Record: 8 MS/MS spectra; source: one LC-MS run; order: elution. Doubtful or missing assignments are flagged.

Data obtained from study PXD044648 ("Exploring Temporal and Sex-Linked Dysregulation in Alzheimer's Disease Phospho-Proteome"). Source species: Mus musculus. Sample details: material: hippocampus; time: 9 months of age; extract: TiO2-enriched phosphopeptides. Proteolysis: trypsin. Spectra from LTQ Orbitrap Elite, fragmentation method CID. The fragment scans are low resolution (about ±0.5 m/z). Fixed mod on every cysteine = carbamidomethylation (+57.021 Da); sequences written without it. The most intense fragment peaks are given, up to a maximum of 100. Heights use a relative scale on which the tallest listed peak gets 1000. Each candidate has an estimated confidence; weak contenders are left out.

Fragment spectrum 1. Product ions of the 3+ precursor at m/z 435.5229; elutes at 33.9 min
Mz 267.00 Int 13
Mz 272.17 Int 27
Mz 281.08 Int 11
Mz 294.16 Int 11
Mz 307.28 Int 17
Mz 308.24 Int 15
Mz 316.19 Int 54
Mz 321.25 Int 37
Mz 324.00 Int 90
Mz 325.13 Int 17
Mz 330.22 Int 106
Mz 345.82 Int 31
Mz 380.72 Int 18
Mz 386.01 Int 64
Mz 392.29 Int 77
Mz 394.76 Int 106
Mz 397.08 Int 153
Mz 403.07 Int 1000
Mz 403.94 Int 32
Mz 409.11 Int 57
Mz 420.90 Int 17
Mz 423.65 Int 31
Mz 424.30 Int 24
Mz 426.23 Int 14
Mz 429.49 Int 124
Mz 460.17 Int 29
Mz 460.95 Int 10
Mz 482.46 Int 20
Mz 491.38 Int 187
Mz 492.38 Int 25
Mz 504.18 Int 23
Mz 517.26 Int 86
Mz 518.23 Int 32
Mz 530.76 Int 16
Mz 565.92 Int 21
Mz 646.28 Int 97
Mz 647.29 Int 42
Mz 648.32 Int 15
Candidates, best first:
1. RS[Phospho]PTHEMNPR [98%]
Intensity explained: 76%
Assigned peaks: 272.17 y2, 324.00 b2, 330.22 b5^2+, 345.82 b6-98^2+, 392.29 y6^2+, 394.76 b6^2+, 403.07 precursor-98^3+, 424.30 b4-98, 429.49 precursor-18^3+, 460.17 b7^2+, 491.38 y8^2+, 504.18 b4-18, 517.26 y4, 518.23 y4 isotope, 646.28 y5, 647.29 y5 isotope

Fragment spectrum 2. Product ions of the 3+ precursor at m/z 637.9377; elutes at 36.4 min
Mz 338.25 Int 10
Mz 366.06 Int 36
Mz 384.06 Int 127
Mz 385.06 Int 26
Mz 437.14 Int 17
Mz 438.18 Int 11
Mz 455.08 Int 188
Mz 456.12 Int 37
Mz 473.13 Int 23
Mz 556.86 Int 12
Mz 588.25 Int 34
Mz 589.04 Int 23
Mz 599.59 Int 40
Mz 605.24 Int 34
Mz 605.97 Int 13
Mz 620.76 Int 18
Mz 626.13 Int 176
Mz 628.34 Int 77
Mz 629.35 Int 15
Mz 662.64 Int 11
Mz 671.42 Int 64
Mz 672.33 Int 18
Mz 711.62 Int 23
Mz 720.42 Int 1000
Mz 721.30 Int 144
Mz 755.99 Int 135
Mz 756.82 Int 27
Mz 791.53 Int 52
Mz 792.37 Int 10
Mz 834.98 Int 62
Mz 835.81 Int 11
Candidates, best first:
1. ENSAAPS[Phospho]PGRPQSAS[Phospho]PAK [85%]
Intensity explained: 57%
Assigned peaks: 455.08 b5-18 or y5-98, 473.13 b5, 720.42 y13^2+, 755.99 y14^2+, 791.53 y15^2+

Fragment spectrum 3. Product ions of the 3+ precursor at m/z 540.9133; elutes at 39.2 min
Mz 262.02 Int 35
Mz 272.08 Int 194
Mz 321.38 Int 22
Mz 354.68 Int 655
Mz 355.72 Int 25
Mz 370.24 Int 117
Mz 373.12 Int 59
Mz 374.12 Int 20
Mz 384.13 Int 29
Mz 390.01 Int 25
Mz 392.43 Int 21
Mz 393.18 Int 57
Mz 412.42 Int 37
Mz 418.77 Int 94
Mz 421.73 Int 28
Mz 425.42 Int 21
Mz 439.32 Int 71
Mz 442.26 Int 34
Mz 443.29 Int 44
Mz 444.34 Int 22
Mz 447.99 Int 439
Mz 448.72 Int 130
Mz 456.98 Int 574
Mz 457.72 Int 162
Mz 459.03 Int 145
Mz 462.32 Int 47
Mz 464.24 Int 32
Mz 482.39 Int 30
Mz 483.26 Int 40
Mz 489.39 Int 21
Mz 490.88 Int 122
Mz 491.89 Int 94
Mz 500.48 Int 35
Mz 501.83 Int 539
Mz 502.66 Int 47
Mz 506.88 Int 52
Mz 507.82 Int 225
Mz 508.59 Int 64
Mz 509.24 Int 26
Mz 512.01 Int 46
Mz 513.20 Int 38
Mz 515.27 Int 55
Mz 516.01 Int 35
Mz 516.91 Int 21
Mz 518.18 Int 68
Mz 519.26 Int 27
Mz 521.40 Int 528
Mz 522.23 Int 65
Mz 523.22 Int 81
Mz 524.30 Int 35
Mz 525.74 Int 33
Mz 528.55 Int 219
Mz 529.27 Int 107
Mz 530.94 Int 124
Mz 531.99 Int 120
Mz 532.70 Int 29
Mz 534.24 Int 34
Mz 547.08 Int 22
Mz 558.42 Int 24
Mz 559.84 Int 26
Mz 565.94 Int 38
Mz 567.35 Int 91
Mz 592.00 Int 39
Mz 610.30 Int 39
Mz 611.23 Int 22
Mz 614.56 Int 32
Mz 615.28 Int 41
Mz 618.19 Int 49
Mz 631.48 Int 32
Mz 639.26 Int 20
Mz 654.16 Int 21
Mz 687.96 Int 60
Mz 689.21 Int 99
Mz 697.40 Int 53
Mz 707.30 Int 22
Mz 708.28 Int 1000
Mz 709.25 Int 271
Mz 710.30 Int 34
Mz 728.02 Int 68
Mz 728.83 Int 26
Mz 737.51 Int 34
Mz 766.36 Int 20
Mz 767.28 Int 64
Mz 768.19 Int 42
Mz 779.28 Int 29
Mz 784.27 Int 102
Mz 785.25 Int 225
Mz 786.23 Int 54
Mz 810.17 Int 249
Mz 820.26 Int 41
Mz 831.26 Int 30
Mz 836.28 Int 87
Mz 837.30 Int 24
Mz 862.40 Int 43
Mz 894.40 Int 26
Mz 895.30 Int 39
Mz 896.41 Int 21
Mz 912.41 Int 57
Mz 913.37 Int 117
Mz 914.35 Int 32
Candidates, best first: unassigned

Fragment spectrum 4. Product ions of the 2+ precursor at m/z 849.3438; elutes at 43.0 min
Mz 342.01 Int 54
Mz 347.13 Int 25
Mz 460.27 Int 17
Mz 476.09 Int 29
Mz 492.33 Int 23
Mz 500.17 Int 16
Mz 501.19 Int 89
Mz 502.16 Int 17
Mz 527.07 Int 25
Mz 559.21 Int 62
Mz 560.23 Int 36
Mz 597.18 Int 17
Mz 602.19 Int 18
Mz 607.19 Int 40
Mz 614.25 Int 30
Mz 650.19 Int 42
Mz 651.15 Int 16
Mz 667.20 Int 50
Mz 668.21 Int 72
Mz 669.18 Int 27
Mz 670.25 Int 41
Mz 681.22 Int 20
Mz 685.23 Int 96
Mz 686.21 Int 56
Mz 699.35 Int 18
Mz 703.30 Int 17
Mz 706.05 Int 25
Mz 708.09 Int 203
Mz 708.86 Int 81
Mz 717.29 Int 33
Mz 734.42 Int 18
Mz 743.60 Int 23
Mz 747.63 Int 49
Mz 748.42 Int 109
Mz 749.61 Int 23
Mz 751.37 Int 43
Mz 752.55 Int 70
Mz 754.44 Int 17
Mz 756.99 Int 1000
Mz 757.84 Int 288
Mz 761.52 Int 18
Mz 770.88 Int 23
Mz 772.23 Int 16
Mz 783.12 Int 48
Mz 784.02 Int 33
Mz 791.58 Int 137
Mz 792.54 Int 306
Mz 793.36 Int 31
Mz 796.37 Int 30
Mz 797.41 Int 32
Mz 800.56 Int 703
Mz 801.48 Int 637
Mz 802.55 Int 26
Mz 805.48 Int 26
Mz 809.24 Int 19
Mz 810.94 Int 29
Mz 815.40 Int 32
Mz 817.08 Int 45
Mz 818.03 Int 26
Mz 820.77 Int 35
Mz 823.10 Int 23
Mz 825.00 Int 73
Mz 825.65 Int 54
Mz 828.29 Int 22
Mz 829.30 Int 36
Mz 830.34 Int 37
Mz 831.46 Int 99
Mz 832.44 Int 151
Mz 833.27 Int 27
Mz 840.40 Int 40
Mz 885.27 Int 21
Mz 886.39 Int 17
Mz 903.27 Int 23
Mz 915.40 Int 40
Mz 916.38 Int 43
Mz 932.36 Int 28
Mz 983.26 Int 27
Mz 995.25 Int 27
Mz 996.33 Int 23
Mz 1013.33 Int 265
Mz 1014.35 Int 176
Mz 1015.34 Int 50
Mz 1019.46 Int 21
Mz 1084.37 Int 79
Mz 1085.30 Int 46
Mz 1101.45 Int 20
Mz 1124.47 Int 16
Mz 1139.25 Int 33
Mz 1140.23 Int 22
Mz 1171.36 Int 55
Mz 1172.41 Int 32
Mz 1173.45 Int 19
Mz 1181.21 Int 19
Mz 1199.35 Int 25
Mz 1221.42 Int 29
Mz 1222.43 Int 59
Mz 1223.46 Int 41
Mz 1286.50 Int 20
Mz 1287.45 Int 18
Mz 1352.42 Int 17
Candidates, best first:
1. NAPEDSAPSGS[Phospho]EESLK [75%]
2. NAPEDSAPS[Phospho]GSEESLK [25%]
Assigned peaks for the first candidate: 347.13 y3, 527.07 b5, 597.18 b6-17, 614.25 b6, 667.20 b7-18, 668.21 b7-17, 669.18 b7-17 isotope, 685.23 b7, 686.21 b7 isotope, 708.09 y13^2+ or y14-98^2+, 756.99 y14^2+, 772.23 y6, 792.54 y15^2+, 800.56 precursor-98^2+, 829.30 y7, 915.40 y9-98, 916.38 y8, 1013.33 y9, 1014.35 y9 isotope, 1084.37 y10, 1085.30 y10 isotope, 1124.47 b12-98, 1171.36 y11, 1172.41 y11 isotope, 1222.43 b12, 1223.46 b12 isotope, 1286.50 y12, 1287.45 y12 isotope

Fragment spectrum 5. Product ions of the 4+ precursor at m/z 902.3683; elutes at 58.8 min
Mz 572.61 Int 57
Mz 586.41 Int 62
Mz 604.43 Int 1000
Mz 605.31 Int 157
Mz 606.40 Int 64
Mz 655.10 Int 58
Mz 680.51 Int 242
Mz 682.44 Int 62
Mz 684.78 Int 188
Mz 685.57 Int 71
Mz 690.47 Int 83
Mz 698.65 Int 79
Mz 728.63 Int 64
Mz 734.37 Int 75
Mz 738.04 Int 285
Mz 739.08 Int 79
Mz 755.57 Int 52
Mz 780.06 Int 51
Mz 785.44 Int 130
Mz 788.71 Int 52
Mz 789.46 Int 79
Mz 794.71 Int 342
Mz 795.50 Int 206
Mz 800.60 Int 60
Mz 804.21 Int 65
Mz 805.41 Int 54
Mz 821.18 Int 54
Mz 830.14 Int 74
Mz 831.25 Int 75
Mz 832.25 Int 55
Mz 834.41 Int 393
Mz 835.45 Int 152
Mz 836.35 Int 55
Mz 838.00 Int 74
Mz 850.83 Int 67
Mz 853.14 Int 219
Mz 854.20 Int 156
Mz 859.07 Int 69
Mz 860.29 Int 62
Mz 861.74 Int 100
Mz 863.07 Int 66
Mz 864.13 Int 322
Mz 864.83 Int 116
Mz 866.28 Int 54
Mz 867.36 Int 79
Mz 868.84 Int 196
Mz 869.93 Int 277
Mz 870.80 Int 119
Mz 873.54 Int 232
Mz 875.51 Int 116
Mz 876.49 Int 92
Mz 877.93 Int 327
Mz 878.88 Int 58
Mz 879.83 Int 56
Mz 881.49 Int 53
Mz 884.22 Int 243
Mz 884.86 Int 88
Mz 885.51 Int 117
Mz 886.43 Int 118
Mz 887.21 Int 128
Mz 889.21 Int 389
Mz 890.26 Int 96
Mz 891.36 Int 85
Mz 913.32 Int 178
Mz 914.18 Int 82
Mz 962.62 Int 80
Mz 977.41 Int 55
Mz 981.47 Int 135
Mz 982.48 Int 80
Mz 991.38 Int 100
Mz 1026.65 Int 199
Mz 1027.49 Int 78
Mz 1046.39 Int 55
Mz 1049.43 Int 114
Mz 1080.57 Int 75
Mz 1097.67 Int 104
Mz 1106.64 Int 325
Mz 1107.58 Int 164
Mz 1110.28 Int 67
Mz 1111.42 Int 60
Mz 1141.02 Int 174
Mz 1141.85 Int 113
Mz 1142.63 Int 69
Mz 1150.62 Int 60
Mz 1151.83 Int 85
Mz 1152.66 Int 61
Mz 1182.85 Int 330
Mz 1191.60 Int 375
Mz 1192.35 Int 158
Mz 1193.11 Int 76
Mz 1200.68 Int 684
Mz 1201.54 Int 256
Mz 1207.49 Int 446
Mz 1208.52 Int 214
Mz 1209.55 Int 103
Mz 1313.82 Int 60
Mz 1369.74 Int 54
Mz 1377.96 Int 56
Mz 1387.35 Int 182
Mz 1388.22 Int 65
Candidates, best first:
1. GPSSQEDESGGLEDS[Phospho]PDRGACSTPEM[Oxidation]PQFESVK [35%]
2. GPSSQEDES[Phospho]GGLEDSPDRGACSTPEM[Oxidation]PQFESVK [30%]
3. GPSS[Phospho]QEDESGGLEDSPDRGACSTPEM[Oxidation]PQFESVK [20%]
4. GPS[Phospho]SQEDESGGLEDSPDRGACSTPEM[Oxidation]PQFESVK [15%]
Assigned peaks for the first candidate: 604.43 y10^2+, 834.41 y7, 875.51 b17-18^2+, 877.93 precursor-98^4+, 884.22 b17^2+, 913.32 b18-98^2+, 962.62 b18^2+, 977.41 b20-98^2+, 981.47 y8, 982.48 y8 isotope, 1026.65 y18^2+ or b20^2+, 1106.64 b21^2+, 1141.02 b22-18^2+, 1191.60 b23-18^2+, 1200.68 b23^2+, 1207.49 y10, 1208.52 y10 isotope, 1387.35 b26^2+

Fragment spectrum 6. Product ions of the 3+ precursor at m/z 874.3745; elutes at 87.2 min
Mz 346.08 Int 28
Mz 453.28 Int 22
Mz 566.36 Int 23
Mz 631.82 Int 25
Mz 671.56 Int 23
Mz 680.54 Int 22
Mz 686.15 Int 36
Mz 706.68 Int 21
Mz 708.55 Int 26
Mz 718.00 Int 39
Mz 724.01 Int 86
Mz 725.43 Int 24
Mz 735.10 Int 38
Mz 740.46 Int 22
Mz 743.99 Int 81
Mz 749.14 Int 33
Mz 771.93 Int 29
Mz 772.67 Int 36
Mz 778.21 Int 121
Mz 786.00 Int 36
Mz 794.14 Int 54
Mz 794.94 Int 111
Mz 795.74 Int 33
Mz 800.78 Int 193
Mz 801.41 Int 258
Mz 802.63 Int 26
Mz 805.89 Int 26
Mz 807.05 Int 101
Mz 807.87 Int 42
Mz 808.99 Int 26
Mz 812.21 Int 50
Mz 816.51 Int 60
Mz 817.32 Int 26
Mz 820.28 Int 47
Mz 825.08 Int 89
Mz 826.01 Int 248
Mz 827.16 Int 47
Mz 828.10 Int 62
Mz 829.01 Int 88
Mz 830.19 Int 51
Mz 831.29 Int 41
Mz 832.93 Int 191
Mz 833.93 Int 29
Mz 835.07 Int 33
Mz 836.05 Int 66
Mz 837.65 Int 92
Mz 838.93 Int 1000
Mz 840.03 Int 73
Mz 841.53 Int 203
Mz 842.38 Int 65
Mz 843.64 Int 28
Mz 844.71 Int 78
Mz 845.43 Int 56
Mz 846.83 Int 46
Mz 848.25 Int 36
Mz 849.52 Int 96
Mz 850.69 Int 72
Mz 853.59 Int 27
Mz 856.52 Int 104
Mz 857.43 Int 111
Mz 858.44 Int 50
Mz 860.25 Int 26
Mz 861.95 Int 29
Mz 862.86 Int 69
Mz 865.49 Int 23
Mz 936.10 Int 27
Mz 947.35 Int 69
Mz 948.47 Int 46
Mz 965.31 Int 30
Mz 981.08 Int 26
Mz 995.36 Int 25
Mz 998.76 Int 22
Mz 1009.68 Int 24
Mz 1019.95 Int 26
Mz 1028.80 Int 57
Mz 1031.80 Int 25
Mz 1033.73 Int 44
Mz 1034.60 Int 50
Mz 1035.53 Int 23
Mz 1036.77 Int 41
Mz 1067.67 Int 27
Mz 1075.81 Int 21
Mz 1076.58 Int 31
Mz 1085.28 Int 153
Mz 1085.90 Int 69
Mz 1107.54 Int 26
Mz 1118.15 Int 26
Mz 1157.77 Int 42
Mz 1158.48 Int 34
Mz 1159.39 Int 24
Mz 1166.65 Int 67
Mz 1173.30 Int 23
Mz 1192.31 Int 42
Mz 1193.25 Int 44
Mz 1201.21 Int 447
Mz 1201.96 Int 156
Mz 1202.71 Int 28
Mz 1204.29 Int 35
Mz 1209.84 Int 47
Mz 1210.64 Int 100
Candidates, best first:
1. DKEETEGNES[Phospho]SEATSPVNAIYSLA [30%]
2. DKEETEGNESS[Phospho]EATSPVNAIYSLA [30%]
3. DKEET[Phospho]EGNESSEATSPVNAIYSLA [20%]
4. DKEETEGNESSEATS[Phospho]PVNAIYSLA [5%]
Assigned peaks for the first candidate: 453.28 y4, 566.36 y5, 743.99 b13^2+, 829.01 b15-18^2+, 837.65 b16-98^2+ or b15^2+, 1034.60 y10, 1035.53 y10 isotope, 1085.28 b20^2+, 1201.21 b22-18^2+

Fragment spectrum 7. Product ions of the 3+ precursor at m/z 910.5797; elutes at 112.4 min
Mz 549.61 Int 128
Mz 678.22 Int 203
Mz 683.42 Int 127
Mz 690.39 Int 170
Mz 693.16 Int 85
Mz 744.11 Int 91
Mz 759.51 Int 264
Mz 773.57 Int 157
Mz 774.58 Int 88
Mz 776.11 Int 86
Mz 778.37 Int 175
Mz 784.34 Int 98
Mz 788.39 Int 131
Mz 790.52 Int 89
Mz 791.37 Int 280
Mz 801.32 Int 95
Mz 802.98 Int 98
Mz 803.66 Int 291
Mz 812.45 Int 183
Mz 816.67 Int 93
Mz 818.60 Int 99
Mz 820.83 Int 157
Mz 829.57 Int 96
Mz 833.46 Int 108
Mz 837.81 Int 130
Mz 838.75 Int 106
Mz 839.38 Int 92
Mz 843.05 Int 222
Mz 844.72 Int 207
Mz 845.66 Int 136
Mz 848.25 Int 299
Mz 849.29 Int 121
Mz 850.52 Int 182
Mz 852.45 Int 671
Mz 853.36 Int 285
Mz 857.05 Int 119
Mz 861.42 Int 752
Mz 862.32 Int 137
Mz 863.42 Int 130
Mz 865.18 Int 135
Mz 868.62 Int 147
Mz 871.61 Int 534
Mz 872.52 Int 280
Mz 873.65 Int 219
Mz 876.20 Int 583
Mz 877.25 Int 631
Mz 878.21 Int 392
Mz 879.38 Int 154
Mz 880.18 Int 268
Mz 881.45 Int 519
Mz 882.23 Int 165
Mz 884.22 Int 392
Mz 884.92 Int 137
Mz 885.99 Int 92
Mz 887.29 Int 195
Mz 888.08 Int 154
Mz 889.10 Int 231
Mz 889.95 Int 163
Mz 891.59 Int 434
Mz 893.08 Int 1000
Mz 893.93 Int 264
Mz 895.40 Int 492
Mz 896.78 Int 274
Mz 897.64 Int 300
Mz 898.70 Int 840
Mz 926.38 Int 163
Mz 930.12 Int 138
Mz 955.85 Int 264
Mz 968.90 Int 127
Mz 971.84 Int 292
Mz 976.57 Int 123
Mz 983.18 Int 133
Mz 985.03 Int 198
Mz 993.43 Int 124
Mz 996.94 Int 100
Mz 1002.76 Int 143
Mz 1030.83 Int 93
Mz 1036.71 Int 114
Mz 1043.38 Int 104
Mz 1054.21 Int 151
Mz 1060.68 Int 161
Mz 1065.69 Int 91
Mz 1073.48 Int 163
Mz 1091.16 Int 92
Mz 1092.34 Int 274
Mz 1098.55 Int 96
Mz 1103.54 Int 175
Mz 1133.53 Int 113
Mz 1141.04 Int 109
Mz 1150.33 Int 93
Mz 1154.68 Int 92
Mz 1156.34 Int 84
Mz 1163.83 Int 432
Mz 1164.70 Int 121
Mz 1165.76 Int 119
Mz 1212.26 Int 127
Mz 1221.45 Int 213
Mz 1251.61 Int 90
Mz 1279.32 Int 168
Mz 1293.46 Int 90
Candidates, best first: no confident match

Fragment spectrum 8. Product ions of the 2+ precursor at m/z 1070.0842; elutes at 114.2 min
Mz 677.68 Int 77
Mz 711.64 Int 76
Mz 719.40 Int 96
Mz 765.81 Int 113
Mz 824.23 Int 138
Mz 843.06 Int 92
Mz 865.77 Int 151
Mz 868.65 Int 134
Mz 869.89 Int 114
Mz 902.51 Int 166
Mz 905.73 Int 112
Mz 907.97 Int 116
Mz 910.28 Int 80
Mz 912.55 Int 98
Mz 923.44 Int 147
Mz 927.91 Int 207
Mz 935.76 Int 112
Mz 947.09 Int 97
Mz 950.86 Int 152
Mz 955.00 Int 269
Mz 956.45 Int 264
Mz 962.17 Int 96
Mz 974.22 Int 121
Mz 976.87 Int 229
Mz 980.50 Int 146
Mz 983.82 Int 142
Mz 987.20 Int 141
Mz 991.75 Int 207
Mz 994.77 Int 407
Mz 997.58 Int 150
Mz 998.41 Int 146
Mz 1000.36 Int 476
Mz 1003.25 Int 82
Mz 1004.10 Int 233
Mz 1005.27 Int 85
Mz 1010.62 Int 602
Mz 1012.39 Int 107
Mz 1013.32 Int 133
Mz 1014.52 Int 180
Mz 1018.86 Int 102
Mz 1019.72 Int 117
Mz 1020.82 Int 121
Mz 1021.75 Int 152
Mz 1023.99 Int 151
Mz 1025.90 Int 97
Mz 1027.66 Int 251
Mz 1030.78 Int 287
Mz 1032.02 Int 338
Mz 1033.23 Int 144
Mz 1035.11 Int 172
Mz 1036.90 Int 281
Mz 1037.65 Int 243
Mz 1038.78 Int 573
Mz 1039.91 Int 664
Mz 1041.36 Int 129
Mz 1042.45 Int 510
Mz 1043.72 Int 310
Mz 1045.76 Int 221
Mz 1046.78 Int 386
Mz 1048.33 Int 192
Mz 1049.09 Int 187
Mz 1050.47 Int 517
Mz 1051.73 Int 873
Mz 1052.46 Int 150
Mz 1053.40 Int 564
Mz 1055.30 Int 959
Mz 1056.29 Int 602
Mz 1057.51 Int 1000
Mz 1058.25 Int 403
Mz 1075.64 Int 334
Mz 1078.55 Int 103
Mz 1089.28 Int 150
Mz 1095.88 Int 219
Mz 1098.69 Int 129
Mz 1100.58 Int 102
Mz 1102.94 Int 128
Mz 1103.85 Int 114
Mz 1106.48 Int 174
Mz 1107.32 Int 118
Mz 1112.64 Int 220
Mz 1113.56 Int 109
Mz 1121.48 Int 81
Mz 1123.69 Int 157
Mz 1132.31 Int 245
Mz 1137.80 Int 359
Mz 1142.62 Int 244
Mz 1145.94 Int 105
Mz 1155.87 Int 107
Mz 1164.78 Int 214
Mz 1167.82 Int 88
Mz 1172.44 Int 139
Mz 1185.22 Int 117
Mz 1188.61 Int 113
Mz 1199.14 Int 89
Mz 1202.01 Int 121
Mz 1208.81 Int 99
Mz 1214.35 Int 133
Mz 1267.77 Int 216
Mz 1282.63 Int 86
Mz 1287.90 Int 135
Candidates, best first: not identified